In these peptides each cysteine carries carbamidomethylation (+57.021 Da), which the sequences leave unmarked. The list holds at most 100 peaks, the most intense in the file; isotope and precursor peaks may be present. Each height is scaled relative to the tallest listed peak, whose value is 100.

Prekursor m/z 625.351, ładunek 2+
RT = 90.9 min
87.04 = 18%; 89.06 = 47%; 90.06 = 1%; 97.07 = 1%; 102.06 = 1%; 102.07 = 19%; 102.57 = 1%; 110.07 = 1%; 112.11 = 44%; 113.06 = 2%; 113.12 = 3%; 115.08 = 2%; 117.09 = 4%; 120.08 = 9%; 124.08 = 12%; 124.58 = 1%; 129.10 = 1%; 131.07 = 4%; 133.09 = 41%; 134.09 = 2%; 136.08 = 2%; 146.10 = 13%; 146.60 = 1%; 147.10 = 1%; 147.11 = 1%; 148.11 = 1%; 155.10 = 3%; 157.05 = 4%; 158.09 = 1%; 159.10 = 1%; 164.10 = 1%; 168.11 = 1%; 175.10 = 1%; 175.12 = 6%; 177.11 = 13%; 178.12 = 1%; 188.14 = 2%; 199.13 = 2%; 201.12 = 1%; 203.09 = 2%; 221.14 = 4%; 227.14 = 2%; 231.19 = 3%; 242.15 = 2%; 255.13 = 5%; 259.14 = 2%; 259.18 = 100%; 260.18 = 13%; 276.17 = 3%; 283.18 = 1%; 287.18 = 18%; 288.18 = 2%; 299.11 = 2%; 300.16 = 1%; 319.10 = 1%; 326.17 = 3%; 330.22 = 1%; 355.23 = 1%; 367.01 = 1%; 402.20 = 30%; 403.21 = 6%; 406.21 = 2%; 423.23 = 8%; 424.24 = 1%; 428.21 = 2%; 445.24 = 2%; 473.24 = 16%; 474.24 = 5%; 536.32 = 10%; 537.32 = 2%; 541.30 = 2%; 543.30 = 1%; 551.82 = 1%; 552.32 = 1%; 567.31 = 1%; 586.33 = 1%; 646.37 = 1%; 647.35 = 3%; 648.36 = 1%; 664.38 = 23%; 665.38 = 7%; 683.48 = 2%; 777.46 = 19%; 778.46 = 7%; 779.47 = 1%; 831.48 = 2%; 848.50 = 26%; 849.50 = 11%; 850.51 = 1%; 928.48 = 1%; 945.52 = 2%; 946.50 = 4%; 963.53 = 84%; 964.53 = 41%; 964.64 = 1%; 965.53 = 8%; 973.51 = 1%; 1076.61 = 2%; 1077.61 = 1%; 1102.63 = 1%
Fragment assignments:
a2 259.18
y8 963.53
y8 iso1 964.53
b3 402.20
y7 848.50
y5 664.38
y6 777.46
b2 287.18
b4 473.24
a1 146.10
a2 iso1 260.18
y7 iso1 849.50
y4 536.32
imm(F) 120.08
y8 iso2 965.53
y3 423.23
y5 iso1 665.38
y6 iso1 778.46
b3 iso1 403.21
y1 175.12
b4 iso1 474.24
y8-NH3 946.50
y2 276.17
y5-NH3 647.35
y4 iso1 537.32
b2 iso1 288.18
y2-NH3 259.14
a4 445.24
y8-H2O 945.52
int DALQ 428.21
y3-NH3 406.21
int LQ 242.15
y9 1076.61
y7-NH3 831.48
int LDA 300.16
y5-H2O 646.37
b5 586.33
y7 iso2 850.51
y6 iso2 779.47
y9 iso1 1077.61
y3 iso1 424.24
y1-NH3 158.09
int LQL 355.23
a1 iso1 147.10
y5-NH3 iso1 648.36
Candidate sequences:
  [+26.0157]-FLDALQLFTR (0.85)
Monoisotopic mass: 1248.6867 Da
Bond coverage: 9 of 9
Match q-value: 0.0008

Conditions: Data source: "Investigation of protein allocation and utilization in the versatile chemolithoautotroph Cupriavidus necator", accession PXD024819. The sample was obtained from Cupriavidus necator H16. Conditions of this sample: strain: H16 (DSM 428); genome: GCA_000009285.2; material: whole cells; setting: chemostat steady state; medium: minimal medium, ammonium limitation (fructose carbon source); dilution rate: 0.20 per hour. The proteins underwent trypsin digestion. Fragmentation by HCD; spectra measured on Q Exactive HF.